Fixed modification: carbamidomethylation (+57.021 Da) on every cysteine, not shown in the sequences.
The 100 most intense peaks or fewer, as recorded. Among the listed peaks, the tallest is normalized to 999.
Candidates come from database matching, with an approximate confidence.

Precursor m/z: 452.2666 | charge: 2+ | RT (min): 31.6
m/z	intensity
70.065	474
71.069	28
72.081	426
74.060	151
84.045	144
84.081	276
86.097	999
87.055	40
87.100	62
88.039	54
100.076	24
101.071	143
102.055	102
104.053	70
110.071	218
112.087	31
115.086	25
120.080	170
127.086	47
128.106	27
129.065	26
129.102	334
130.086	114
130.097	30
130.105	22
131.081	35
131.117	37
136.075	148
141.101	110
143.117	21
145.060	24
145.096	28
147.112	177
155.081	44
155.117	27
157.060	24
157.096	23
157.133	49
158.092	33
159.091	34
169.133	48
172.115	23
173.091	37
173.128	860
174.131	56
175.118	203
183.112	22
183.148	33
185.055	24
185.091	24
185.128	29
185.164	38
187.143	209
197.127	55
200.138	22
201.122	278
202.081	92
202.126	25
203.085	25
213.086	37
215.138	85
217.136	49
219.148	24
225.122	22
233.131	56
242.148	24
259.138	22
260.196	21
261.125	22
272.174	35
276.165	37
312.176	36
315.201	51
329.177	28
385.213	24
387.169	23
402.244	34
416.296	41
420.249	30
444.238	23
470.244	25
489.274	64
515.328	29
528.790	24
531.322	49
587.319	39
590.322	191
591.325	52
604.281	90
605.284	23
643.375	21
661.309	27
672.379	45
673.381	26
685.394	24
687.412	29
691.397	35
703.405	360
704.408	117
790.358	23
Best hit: TVLTNVTR
P(correct): 98%
Not ruled out: nothing close
Modified residues: none | Calculated monoisotopic mass: 902.5185 Da | Precursor mass error: +0.1 ppm | Bonds covered: 5 of 7 | Protein match: Valine--tRNA ligase (VARS1, A0A671YKS2) | Measured neutral mass: 902.519 Da
Peak identities: 86.097 Imm-L/I, 173.128 a2, 72.081 Imm-V, 703.405 y6, 201.122 b2, 187.143 int LT-CO, 175.118 y1, 590.322 y5, 74.060 a1, 704.408 y6 isotope, 215.138 int LT, 489.274 y4, 87.100 Imm-L/I isotope, 174.131 a2 isotope, 197.127 int LT-H2O, 591.325 y5 isotope, 87.055 Imm-N, 276.165 y2, 158.092 y1-NH3, 112.087 Imm-R-NH3, 329.177 int LTN, 202.126 b2 isotope, 685.394 y6-H2O, 183.112 b2-H2O, 259.138 y2-NH3

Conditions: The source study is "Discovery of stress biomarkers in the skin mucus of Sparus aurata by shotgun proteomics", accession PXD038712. The sample originates from Sparus aurata. Sample details: material: skin mucus; treatment: hypoxia. Protein cleavage by trypsin. The instrument used was Q Exactive.